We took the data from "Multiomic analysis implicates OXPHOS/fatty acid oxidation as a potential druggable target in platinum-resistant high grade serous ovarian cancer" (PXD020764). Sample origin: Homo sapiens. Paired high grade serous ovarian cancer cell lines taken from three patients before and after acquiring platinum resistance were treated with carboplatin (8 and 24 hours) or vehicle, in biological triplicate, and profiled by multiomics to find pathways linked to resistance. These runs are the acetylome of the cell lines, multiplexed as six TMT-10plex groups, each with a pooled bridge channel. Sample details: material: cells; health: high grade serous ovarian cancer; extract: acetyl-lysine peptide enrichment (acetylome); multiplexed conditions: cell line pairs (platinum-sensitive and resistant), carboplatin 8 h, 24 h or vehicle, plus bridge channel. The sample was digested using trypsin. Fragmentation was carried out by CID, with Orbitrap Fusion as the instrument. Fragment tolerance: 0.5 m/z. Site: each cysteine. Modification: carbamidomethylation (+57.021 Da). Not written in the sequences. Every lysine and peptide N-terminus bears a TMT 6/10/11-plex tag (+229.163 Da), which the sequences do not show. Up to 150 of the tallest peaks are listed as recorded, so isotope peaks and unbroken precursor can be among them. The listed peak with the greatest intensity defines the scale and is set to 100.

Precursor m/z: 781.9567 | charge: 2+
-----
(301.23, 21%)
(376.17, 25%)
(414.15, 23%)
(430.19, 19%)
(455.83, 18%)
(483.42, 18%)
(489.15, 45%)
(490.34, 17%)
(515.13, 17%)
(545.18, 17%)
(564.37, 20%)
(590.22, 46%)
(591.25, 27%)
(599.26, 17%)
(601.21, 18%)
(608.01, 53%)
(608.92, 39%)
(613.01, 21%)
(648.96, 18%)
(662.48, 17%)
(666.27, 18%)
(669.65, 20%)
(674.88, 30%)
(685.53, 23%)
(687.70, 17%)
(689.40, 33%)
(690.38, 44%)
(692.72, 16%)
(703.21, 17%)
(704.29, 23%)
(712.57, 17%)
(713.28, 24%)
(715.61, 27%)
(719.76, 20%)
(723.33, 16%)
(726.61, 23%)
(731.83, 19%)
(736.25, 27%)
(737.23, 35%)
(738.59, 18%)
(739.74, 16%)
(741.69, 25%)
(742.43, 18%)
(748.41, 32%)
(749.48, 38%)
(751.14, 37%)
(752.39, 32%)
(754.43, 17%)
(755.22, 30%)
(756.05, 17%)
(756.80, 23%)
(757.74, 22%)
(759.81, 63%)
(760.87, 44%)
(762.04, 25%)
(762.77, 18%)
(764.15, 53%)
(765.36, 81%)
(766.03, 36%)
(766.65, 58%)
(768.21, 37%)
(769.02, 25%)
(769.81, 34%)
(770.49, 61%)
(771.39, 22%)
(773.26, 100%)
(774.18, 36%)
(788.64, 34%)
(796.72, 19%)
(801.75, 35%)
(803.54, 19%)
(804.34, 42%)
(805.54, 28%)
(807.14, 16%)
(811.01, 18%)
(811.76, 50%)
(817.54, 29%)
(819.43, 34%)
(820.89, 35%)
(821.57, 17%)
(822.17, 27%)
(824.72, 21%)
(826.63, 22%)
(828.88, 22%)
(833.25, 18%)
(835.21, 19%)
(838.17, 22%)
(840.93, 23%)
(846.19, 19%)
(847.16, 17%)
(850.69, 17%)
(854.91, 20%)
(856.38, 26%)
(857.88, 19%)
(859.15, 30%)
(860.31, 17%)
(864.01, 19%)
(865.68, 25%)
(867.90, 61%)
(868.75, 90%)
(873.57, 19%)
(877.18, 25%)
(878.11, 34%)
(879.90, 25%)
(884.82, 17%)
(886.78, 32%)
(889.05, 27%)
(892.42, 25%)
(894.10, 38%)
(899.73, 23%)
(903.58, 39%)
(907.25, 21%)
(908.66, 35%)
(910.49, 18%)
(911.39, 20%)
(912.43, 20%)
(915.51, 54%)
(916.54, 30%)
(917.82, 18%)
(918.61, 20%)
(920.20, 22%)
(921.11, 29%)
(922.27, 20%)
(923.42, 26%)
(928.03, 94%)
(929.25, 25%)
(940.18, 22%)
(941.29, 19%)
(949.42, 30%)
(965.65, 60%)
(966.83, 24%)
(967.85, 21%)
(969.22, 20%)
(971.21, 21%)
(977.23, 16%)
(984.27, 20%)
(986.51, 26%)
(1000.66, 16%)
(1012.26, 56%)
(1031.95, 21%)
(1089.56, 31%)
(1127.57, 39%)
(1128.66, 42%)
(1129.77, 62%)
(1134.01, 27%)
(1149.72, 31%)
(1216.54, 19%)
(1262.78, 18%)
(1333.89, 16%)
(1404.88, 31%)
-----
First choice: ALYLVNWIWR (0.90)
Modified residues: only the fixed ones; Chemical formula: C75[13C]4H116N17[15N]O15; Monoisotopic mass: 1561.8972 Da; Precursor mass error: +1.0 ppm; Matched intensity: 9%; Backbone bonds with an ion: 6 of 9; Source protein: ER lumen protein-retaining receptor 2 (KDELR2, P33947); Protein positions: 160-169; Species: Homo sapiens
Matched peaks: 301.23: b1, 414.15: b2, 662.48: a4, 690.38: b4, 773.26: precursor-H2O++, 873.57: y6, 903.58: b6, 986.51: y7, 1089.56: b7, 1149.72: y8, 1262.78: y9